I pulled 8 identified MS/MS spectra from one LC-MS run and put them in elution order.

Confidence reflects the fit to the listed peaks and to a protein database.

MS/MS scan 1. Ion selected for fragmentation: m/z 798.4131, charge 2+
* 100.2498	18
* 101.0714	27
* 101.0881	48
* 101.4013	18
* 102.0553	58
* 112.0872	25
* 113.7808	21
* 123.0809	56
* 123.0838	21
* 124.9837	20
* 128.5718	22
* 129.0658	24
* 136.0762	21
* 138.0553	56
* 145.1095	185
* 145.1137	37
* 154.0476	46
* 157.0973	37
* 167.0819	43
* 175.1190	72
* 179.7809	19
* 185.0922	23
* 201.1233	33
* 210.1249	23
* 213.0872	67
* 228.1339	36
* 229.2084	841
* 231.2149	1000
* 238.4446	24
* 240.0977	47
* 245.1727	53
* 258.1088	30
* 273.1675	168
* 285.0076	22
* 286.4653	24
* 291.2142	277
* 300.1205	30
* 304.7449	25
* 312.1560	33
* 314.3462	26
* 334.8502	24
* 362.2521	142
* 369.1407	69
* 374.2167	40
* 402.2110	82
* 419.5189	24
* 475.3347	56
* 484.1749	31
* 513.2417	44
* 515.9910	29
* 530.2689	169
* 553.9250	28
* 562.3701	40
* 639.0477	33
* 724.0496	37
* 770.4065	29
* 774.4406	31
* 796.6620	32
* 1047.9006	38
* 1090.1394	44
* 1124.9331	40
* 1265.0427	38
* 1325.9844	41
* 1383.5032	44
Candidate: (itraq4)-QEQVEM(ox)ESLAK(itraq4)
Chance of being right: 0.99
Molecular formula: C61[13C]6H114N16[15N]2O24S
Error: +0.0 ppm
Explained intensity: 28%
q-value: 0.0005
Source protein: MICOS complex subunit Mic60 (Immt, Q8CAQ8)
Organism: Mus musculus
Order not shown by the fragments: V4-E7
Fragment ions:
mz,ion
291.2142,y(1) +K(itraq4)
362.2521,y(2) +A
475.3347,y(3) +L
562.3701,y(4) +S
273.1675,b(1) +(itraq4)-Q
402.2110,b(2) +E
530.2689,b(3) +Q
513.2417,b(3)-NH3
245.1727,a(1)
374.2167,a(2)
101.0714,immonium Q
102.0553,immonium E
145.1095,tag ion

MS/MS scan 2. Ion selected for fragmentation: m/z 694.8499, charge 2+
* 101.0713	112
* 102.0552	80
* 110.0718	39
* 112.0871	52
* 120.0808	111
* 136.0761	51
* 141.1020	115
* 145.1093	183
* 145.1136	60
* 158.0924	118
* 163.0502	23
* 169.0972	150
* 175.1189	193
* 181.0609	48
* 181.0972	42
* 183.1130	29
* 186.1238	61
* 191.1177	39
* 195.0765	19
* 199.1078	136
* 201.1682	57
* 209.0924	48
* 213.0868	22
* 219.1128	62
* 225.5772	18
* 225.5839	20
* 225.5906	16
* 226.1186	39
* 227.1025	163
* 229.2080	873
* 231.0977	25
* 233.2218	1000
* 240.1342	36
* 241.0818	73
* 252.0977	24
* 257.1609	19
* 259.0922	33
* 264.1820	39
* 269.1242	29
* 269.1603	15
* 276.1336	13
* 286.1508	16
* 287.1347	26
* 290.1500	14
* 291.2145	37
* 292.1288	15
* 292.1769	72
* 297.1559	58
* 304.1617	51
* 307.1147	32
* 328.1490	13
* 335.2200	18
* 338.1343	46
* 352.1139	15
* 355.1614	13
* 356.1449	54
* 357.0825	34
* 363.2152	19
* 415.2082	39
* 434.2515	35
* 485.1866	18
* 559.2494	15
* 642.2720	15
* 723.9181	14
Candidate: (itraq4)-FAAPAQPEEER
Chance of being right: 0.90
Molecular formula: C58[13C]3H93N16[15N]O20
Error: -0.1 ppm
Explained intensity: 23%
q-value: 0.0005
Source protein: Microtubule-associated protein 2 (Map2, P20357)
Organism: Mus musculus
Order not shown by the fragments: P4-E9
Fragment ions:
mz,ion
175.1189,y(1) +R
304.1617,y(2) +E
292.1769,b(1) +(itraq4)-F
363.2152,b(2) +A
434.2515,b(3) +A
158.0924,y(1)-NH3
286.1508,y(2)-H2O
287.1347,y(2)-NH3
642.2720,y(5)-NH3
264.1820,a(1)
335.2200,a(2)
101.0713,immonium Q
102.0552,immonium E
112.0871,immonium R-NH3
120.0808,immonium F
145.1093,tag ion

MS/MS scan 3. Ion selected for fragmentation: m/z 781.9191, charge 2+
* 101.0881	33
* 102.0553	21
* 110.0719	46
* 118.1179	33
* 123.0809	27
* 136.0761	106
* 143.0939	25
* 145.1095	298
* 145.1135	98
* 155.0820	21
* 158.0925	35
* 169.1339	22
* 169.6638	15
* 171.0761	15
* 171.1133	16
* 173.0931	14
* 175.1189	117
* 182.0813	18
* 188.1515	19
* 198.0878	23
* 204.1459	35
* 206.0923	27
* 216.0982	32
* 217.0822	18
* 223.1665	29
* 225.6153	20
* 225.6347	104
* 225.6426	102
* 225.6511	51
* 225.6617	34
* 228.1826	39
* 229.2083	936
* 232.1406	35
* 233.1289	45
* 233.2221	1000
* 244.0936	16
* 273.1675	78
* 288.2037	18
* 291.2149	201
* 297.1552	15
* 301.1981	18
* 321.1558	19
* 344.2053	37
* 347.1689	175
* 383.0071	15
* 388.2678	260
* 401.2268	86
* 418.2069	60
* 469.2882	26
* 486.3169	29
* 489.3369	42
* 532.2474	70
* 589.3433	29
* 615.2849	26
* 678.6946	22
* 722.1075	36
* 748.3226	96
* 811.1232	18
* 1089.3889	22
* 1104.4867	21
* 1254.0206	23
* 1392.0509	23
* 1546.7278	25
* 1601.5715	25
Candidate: (itraq4)-SDANTDLIGGSPK(itraq4)
Chance of being right: 0.99
Molecular formula: C60[13C]6H111N17[15N]2O24
Error: +2.9 ppm
Explained intensity: 25%
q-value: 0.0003
Source protein: Monocarboxylate transporter 1 (Slc16a1, P53986)
Organism: Mus musculus
Order not shown by the fragments: T5-D6, G9-S11
Fragment ions:
mz,ion
291.2149,y(1) +K(itraq4)
388.2678,y(2) +P
589.3433,y(5) +GGS
232.1406,b(1) +(itraq4)-S
347.1689,b(2) +D
418.2069,b(3) +A
532.2474,b(4) +N
748.3226,b(6) +TD
615.2849,b(5)-H2O
204.1459,a(1)
145.1095,tag ion

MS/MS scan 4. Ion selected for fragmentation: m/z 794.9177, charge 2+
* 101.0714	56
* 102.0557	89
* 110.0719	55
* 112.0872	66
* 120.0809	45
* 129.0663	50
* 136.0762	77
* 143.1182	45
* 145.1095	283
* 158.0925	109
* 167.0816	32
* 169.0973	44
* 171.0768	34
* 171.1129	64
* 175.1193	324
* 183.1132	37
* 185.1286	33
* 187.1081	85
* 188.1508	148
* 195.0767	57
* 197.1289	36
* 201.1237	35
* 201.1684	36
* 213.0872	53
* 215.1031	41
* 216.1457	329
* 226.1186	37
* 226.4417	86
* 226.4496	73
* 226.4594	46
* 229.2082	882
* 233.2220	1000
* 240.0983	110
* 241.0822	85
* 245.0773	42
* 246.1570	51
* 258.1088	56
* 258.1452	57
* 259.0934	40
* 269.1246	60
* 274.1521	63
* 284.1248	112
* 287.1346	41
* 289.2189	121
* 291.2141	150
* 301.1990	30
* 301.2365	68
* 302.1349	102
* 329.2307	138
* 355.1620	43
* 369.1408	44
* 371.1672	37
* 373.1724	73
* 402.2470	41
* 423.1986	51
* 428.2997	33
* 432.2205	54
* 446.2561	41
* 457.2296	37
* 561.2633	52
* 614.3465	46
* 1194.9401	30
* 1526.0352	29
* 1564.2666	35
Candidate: (itraq4)-AIVDSVAVEEQER
Chance of being right: 0.99
Molecular formula: C64[13C]3H113N18[15N]O25
Error: -1.1 ppm
Explained intensity: 34%
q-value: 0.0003
Source protein: Protein EFR3 homolog B (Efr3b, Q6ZQ18)
Organism: Mus musculus
Order not shown by the fragments: D4-E9, Q11-E12
Fragment ions:
mz,ion
175.1193,y(1) +R
432.2205,y(3) +QE
561.2633,y(4) +E
216.1457,b(1) +(itraq4)-A
329.2307,b(2) +I
428.2997,b(3) +V
158.0925,y(1)-NH3
287.1346,y(2)-NH3
188.1508,a(1)
301.2365,a(2)
258.1452,int. SVA
284.1248,int. VDS-H2O
302.1349,int. VDS
373.1724,int. DSVA
101.0714,immonium Q
102.0557,immonium E
112.0872,immonium R-NH3
145.1095,tag ion

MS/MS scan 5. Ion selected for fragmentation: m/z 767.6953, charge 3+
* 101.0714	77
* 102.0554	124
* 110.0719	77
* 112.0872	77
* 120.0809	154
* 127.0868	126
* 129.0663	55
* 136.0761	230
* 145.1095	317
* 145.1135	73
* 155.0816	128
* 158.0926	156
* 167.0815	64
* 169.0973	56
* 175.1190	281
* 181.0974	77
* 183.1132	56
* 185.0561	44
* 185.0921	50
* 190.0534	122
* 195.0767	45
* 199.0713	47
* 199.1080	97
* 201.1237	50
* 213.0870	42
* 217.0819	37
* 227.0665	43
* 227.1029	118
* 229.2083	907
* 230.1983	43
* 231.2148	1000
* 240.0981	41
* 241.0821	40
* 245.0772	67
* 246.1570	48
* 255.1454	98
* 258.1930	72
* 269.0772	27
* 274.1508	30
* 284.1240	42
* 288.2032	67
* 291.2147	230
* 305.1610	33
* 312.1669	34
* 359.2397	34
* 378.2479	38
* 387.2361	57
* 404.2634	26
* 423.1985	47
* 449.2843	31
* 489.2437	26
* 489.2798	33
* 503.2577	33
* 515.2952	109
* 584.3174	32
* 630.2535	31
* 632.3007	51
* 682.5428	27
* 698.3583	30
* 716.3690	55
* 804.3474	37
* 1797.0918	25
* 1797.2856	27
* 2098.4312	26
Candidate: (itraq4)-LEQSNVPEGPGSGTGDESSGPR
Chance of being right: 0.90
Molecular formula: C90[13C]3H149N28[15N]O39
Error: +0.1 ppm
Explained intensity: 27%
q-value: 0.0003
Source protein: Spectrin beta chain (Sptbn2, Q68FG2)
Organism: Mus musculus
Order not shown by the fragments: S4-N5, V6-T14, G15-D16, S18-P21
Fragment ions:
mz,ion
175.1190,y(1) +R
503.2577,y(5)
632.3007,y(6) +E
804.3474,y(8) +GD
258.1930,b(1) +(itraq4)-L
387.2361,b(2) +E
515.2952,b(3) +Q
716.3690,b(5) +SN
158.0926,y(1)-NH3
255.1454,y(2)-NH3
312.1669,y(3)-NH3
584.3174,b(4)-H2O
698.3583,b(5)-H2O
230.1983,a(1)
359.2397,a(2)
101.0714,immonium Q
102.0554,immonium E
112.0872,immonium R-NH3
145.1095,tag ion

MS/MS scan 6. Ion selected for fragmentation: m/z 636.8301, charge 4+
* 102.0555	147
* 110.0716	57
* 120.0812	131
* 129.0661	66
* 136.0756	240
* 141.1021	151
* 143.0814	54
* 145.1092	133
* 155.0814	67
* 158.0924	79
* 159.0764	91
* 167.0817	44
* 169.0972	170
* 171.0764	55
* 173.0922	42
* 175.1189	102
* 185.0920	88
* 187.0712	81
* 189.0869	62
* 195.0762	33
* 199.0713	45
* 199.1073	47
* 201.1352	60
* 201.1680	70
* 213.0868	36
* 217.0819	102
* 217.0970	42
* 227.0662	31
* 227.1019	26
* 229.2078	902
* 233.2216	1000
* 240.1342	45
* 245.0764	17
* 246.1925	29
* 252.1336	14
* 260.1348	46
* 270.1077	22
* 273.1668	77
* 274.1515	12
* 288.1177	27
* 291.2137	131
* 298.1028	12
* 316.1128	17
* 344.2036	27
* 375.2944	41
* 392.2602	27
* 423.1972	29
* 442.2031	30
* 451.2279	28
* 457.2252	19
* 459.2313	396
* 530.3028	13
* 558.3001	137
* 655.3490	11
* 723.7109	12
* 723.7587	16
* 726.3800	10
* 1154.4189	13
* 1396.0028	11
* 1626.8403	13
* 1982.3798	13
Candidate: (itraq4)-QADVPAAVTDAAATTPAAEDAATK(itraq4)
Chance of being right: 0.90
Molecular formula: C102[13C]6H178N28[15N]2O40
Error: -1.8 ppm
Explained intensity: 21%
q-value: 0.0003
Source protein: Neuromodulin (Gap43, P06837)
Organism: Mus musculus
Order not shown by the fragments: A7-A22
Fragment ions:
mz,ion
291.2137,y(1) +K(itraq4)
392.2602,y(2) +T
273.1668,b(1) +(itraq4)-Q
344.2036,b(2) +A
459.2313,b(3) +D
558.3001,b(4) +V
655.3490,b(5) +P
726.3800,b(6) +A
442.2031,b(3)-NH3
530.3028,a(4)
102.0555,immonium E
145.1092,tag ion

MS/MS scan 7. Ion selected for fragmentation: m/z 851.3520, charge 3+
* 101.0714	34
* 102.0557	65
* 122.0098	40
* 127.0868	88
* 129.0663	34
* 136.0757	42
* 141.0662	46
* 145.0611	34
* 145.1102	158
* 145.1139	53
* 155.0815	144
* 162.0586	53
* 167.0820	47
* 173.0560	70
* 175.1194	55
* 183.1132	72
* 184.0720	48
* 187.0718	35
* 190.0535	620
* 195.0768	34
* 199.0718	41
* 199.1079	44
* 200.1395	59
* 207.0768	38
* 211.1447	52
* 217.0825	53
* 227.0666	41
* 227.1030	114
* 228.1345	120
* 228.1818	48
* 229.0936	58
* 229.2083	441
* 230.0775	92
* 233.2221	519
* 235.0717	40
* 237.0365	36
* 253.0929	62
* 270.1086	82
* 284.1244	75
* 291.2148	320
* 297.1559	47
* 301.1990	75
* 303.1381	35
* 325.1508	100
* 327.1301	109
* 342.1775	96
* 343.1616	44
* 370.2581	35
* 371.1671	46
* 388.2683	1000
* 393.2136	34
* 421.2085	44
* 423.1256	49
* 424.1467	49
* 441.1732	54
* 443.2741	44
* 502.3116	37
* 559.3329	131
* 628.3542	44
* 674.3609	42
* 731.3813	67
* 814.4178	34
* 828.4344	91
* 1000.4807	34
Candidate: (ac)-M(ox)LNNLTDC(mmts)EDGDGGANPGDGNPK(itraq4)
Chance of being right: 0.90
Molecular formula: C97[13C]3H158N29[15N]O42S3
Error: -1.6 ppm
Explained intensity: 48%
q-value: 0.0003
Order not shown by the fragments: N3-N16
Fragment ions:
mz,ion
291.2148,y(1) +K(itraq4)
388.2683,y(2) +P
502.3116,y(3) +N
559.3329,y(4) +G
674.3609,y(5) +D
731.3813,y(6) +G
828.4344,y(7) +P
190.0535,b(1) +(ac)-M(ox)
303.1381,b(2) +L
370.2581,y(2)-H2O
162.0586,a(1)
230.0775,int. GDG
270.1086,int. PGD
327.1301,int. PGDG
342.1775,int. LNN
441.1732,int. PGDGN
102.0557,immonium E
145.1102,tag ion

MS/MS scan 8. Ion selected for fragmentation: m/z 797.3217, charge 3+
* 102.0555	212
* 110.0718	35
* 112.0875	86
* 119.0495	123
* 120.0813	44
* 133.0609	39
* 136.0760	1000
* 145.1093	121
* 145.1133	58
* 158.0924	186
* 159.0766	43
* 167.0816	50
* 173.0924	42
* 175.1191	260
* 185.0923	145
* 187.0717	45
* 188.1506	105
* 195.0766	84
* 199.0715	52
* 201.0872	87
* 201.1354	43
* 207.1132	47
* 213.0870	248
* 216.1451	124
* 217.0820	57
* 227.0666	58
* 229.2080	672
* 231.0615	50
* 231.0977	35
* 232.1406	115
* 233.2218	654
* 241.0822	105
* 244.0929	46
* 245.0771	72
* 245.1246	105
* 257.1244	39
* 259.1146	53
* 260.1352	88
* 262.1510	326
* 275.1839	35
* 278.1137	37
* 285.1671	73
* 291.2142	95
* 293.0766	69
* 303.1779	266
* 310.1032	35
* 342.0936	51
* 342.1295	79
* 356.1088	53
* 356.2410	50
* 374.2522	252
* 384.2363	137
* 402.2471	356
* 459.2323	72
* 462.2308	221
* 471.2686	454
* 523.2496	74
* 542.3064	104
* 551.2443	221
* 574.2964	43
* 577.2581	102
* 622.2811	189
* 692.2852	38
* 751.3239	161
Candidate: (itraq4)-ASVC(mmts)AEAYNPDEEEDDAESR
Chance of being right: 0.99
Molecular formula: C92[13C]3H144N25[15N]O42S2
Error: -0.5 ppm
Explained intensity: 63%
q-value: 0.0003
Source protein: cAMP-dependent protein kinase type II-beta regulatory subunit (Prkar2b, P31324)
Organism: Mus musculus
Order not shown by the fragments: A7-E14, A17-E18
Fragment ions:
mz,ion
175.1191,y(1) +R
262.1510,y(2) +S
462.2308,y(4) +AE
577.2581,y(5) +D
692.2852,y(6) +D
216.1451,b(1) +(itraq4)-A
303.1779,b(2) +S
402.2471,b(3) +V
551.2443,b(4) +C(mmts)
622.2811,b(5) +A
751.3239,b(6) +E
158.0924,y(1)-NH3
245.1246,y(2)-NH3
285.1671,b(2)-H2O
384.2363,b(3)-H2O
188.1506,a(1)
275.1839,a(2)
374.2522,a(3)
523.2496,a(4)
159.0766,int. DA-CO
173.0924,int. AE-CO
185.0923,int. PD-CO
187.0717,int. DA
199.0715,int. ES-H2O
201.0872,int. AE
213.0870,int. PD
217.0820,int. ES
227.0666,int. DE-H2O
231.0615,int. DD
245.0771,int. DE
278.1137,int. YN
342.1295,int. PDE
102.0555,immonium E
112.0875,immonium R-NH3
136.0760,immonium Y
145.1093,tag ion

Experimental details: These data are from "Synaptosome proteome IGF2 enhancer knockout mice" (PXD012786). organism=Mus musculus. Striatal synaptosomes isolated by sucrose gradient, run briefly into SDS-PAGE, in-gel trypsin digestion, iTRAQ 4-plex labelling, high-pH reverse-phase fractionation (8 fractions), nano-LC-MS/MS on Q Exactive HF-X, data-dependent acquisition. Experimental condition: strain: 129S1 background; material: striatal synaptosomes; itraq channels: wild type and Igf2 enhancer knockout striatum pools. The proteins had been digested by trypsin.